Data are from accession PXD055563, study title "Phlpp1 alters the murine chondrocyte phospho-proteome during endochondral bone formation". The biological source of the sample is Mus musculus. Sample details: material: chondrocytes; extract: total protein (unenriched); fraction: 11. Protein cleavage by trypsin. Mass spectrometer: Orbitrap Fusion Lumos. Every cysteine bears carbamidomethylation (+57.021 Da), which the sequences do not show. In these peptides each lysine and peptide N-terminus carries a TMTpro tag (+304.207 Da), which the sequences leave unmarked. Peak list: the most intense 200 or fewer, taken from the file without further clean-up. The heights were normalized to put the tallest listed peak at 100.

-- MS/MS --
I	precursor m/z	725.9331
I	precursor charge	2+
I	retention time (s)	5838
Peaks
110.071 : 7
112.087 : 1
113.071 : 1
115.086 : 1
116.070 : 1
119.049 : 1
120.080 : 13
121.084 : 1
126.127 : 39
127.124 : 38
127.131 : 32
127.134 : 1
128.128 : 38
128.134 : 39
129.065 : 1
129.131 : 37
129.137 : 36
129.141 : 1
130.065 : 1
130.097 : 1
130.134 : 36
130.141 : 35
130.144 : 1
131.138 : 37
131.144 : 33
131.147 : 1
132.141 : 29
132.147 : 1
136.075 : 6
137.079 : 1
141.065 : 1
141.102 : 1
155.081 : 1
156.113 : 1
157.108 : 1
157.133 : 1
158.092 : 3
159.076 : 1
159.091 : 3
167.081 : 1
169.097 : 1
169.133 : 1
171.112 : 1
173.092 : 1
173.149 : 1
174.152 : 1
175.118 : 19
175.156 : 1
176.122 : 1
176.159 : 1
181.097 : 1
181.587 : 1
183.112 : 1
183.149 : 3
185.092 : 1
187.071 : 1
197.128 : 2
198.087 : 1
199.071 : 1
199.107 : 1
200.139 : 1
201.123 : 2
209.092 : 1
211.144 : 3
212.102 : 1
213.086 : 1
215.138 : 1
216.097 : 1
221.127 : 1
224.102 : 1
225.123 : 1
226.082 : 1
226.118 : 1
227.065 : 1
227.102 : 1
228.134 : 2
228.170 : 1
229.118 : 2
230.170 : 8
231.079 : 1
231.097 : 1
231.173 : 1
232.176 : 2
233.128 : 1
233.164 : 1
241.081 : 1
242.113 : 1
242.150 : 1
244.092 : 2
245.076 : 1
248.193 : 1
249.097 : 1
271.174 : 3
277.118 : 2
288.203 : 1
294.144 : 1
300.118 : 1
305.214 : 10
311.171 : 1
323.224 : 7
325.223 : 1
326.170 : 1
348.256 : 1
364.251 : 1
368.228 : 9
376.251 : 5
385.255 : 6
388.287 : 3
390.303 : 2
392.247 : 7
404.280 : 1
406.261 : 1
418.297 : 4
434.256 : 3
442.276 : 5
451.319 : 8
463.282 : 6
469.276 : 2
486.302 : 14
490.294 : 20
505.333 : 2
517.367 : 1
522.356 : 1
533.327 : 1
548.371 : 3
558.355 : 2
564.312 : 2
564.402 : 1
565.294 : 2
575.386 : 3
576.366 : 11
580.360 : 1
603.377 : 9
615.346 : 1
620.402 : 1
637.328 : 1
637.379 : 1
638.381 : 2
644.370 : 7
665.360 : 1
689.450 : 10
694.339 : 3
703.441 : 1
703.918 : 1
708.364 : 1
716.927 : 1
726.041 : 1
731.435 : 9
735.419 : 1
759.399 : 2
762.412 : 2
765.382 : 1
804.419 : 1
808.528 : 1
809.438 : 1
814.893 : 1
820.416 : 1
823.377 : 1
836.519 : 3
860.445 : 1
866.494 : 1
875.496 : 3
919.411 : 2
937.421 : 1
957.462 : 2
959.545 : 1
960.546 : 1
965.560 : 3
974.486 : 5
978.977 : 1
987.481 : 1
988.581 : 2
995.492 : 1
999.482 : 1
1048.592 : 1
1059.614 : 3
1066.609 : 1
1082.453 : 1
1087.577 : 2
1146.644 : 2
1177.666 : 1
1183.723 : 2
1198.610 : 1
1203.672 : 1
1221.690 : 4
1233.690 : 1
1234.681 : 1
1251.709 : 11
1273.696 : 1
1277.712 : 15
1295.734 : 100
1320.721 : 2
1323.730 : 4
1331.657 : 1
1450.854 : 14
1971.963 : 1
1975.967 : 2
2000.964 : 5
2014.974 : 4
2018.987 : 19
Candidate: SAIIFETPLR (confident, 99%)
Molecular formula: C61[13C]7H112N14[15N]2O18
Calculated mass: 1449.8516 Da
Precursor mass error: +0.0 ppm
Matched intensity: 59%
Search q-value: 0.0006
Taxon: Mus musculus
Peptide ends: one end was not made by the enzyme
Order not fixed by the main ion series: none
Ions assigned:
112.087: immonium R-NH3
120.080: immonium F
121.084: immonium F 13C
126.127: reporter
127.124: reporter
127.131: reporter
127.134: reporter
128.128: reporter
128.134: reporter
129.131: reporter
129.137: reporter
129.141: reporter
130.134: reporter
130.141: reporter
130.144: reporter
131.138: reporter
131.144: reporter
131.147: reporter
132.141: reporter
132.147: reporter
157.108: y1-H2O
158.092: y1-NH3
175.118: y1
176.122: y1 13C
271.174: y2-NH3
288.203: y2
305.214: cleaved tag
364.251: a1
368.228: y3-NH3
385.255: y3
392.247: b1
463.282: b2
469.276: y4-NH3
486.302: y4
548.371: a3
558.355: b3-H2O
576.366: b3
615.346: y5
689.450: b4
716.927: precursor-H2O^2
762.412: y6
808.528: a5
836.519: b5
875.496: y7
965.560: b6
988.581: y8
1048.592: b7-H2O
1059.614: y9
1066.609: b7
1450.854: precursor